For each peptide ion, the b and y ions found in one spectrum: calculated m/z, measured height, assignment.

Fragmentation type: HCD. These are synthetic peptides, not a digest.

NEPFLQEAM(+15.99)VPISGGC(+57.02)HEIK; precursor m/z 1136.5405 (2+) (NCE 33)
'244.093': 10 = b2
'260.197': 2 = y2
'341.146': 9 = b3
'488.214': 8 = b4
'526.298': 9 = y4
'601.298': 11 = b5
'729.357': 6 = b6
'743.350': 6 = y6
'800.372': 12 = y7
'858.399': 6 = b7
'887.404': 22 = y8
'929.436': 6 = b8
'1000.488': 2 = y9
'1014.998': 19 = y18^2
'1076.472': 3 = b9
'1079.519': 3 = y19^2
'1097.541': 100 = y10
'1196.609': 14 = y11
'1343.645': 8 = y12
'1414.682': 10 = y13
'1543.724': 6 = y14

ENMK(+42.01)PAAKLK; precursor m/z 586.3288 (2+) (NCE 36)
'147.113': 16 = y1
'244.093': 23 = b2
'260.197': 8 = y2
'375.133': 4 = b3
'388.292': 7 = y3
'399.266': 2 = y7^2
'459.329': 9 = y4
'464.786': 1 = y8^2
'530.366': 6 = y5
'627.419': 100 = y6
'797.524': 14 = y7
'928.565': 9 = y8

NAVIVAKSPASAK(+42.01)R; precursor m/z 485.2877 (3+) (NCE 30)
'175.119': 7 = y1
'186.087': 52 = b2
'285.156': 64 = b3
'336.195': 16 = y6^2
'345.224': 3 = y2
'379.711': 5 = y7^2
'398.240': 5 = b4
'416.262': 4 = y3
'443.759': 22 = y8^2
'479.277': 41 = y9^2
'503.294': 21 = y4
'519.801': 4 = b11^2
'528.812': 56 = y10^2
'574.331': 11 = y5
'585.354': 84 = y11^2
'634.888': 38 = y12^2
'670.406': 4 = y13^2
'671.383': 100 = y6
'758.416': 88 = y7
'783.472': 2 = b8
'886.510': 19 = y8
'957.548': 24 = y9
'1056.616': 7 = y10